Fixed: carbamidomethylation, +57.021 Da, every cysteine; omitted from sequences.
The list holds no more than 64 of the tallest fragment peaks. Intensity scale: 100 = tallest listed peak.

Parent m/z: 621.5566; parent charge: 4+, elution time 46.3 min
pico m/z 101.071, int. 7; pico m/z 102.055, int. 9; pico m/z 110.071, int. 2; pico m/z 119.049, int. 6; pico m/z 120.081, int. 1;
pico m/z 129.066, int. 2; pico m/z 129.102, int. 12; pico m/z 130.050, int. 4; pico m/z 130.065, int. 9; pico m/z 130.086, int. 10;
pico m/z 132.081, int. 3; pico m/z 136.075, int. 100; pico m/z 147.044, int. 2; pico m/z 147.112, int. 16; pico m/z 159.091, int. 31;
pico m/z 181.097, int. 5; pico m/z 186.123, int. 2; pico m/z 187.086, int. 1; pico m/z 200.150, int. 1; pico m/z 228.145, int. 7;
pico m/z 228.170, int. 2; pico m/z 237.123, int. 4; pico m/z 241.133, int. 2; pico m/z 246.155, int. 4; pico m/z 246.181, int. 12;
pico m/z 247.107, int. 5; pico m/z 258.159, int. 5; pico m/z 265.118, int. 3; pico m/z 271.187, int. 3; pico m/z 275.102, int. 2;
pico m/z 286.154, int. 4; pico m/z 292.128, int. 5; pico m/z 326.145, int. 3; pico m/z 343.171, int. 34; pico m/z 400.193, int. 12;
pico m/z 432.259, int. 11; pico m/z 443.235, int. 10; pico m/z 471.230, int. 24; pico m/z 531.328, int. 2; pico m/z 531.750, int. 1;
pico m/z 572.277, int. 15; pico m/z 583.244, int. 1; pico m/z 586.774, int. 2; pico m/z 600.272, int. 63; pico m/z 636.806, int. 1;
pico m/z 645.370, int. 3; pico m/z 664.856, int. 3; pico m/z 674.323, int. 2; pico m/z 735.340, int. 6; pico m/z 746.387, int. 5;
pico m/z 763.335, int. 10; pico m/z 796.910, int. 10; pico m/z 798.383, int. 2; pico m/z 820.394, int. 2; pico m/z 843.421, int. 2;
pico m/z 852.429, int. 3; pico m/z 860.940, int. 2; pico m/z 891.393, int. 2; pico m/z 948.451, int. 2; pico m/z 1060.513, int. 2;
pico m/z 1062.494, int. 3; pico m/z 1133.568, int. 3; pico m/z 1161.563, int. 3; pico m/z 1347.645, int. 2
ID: RAN[Deamidated]GAEYQTYVRGNEQNVWVK
Confidence in the match: 0.99
Modified residues: deamidation on N3
Calculated monoisotopic mass: 2482.1989 Da
Precursor mass error: -0.7 ppm
Share of listed intensity explained: 86%
Taxon: Mus musculus
Order not shown by the fragments: R1-A2, V11-Q16
Peak labels: 101.071 (Q immonium) | 102.055 (E immonium) | 129.066 (int. GA) | 129.102 (y1-18) | 130.086 (y1-17) | 136.075 (Y immonium) | 147.112 (y1) | 159.091 (W immonium) | 200.150 (a2) | 228.145 (b2) | 228.170 (y2-18) | 237.123 (int. TY-28) | 246.181 (y2) | 247.107 (int. TY-18) | 258.159 (int. VW-28) | 265.118 (int. TY) | 286.154 (int. VW) | 292.128 (b6-17^2+) | 326.145 (b3-17) | 343.171 (b3) | 400.193 (b4) | 432.259 (y3) | 443.235 (a5) | 471.230 (b5) | 531.328 (y4) | 572.277 (a6) | 583.244 (b6-17) | 600.272 (b6) | 645.370 (y5) | 664.856 (y11^2+) | 735.340 (a7) | 746.387 (y12^2+) | 763.335 (b7) | 796.910 (y13^2+) | 852.429 (y14-17^2+) | 860.940 (y14^2+) | 891.393 (b8)

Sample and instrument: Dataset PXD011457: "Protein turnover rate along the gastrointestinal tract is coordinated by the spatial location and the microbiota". Species: Mus musculus. The sample: fraction: SAX fraction pH 3. The sample was digested using trypsin. The fragments were produced by HCD.